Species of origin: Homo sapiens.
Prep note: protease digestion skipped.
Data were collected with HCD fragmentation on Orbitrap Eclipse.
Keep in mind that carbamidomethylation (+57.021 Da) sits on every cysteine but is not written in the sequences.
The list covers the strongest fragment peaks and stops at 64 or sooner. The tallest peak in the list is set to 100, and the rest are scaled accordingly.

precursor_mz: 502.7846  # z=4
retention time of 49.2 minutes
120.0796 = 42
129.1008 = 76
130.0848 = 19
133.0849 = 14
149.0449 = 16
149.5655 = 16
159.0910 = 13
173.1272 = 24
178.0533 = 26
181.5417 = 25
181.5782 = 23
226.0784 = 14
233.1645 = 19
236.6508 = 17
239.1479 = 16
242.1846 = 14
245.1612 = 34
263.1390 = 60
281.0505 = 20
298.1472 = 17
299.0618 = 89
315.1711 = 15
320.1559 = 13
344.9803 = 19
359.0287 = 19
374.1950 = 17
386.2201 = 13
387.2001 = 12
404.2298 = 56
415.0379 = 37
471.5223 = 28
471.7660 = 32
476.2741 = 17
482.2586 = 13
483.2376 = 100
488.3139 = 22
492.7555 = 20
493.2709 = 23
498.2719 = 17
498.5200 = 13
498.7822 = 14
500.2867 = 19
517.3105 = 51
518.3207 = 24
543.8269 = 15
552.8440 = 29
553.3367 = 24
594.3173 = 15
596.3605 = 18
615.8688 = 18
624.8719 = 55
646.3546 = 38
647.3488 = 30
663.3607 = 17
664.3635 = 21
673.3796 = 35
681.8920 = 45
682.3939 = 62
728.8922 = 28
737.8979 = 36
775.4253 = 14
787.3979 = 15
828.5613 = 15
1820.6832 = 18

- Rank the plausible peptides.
  KQFIENGSEFAQKLLKK
Conf.: 99%

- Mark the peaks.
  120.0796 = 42 b2-18^2
129.1008 = 76 y1-18
130.0848 = 19 y1-17
133.0849 = 14 ?
149.0449 = 16 ?
149.5655 = 16 ?
159.0910 = 13 ?
173.1272 = 24 ?
178.0533 = 26 ?
181.5417 = 25 ?
181.5782 = 23 ?
226.0784 = 14 ?
233.1645 = 19 ?
236.6508 = 17 ?
239.1479 = 16 b2-18
242.1846 = 14 ?
245.1612 = 34 ?
263.1390 = 60 ?
281.0505 = 20 ?
298.1472 = 17 ?
299.0618 = 89 ?
315.1711 = 15 b5-17^2
320.1559 = 13 ?
344.9803 = 19 ?
359.0287 = 19 ?
374.1950 = 17 ?
386.2201 = 13 b3-18
387.2001 = 12 b3-17
404.2298 = 56 b3
415.0379 = 37 ?
471.5223 = 28 ?
471.7660 = 32 ?
476.2741 = 17 ?
482.2586 = 13 ?
483.2376 = 100 ?
488.3139 = 22 y8^2
492.7555 = 20 ?
493.2709 = 23 ?
498.2719 = 17 ?
498.5200 = 13 p-17^4
498.7822 = 14 ?
500.2867 = 19 b4-17
517.3105 = 51 b4
518.3207 = 24 ?
543.8269 = 15 y9-18^2
552.8440 = 29 y9^2
553.3367 = 24 ?
594.3173 = 15 ?
596.3605 = 18 y10^2
615.8688 = 18 y11-18^2
624.8719 = 55 y11^2
646.3546 = 38 b5
647.3488 = 30 ?
663.3607 = 17 ?
664.3635 = 21 ?
673.3796 = 35 y12-17^2
681.8920 = 45 y12^2
682.3939 = 62 y12^2 isotope
728.8922 = 28 ?
737.8979 = 36 y13-17^2
775.4253 = 14 ?
787.3979 = 15 ?
828.5613 = 15 y7
1820.6832 = 18 ?

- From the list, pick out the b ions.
  b3, b4 and b5.

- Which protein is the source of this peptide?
  Extracellular glycoprotein lacritin (LACRT, Q9GZZ8), residues 114 to 130.